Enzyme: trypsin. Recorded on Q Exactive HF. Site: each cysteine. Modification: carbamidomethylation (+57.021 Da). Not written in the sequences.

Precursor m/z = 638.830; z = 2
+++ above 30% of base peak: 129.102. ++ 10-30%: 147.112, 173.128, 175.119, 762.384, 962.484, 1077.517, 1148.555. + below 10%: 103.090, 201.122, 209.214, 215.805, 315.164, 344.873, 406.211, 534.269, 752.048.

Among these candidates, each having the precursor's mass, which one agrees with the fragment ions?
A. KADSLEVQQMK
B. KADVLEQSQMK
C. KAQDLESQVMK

Choice A, KADSLEVQQMK. Matches (b and y ions) = 8 for A, 6 for B and 3 for C.

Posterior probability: 0.99
Peaks accounted for: [(147.112, "y1"), (406.211, "y3"), (534.269, "y4"), (762.384, "y6"), (962.484, "y8"), (1077.517, "y9"), (1148.555, "y10"), (315.164, "b3"), (129.102, "y1-H2O")]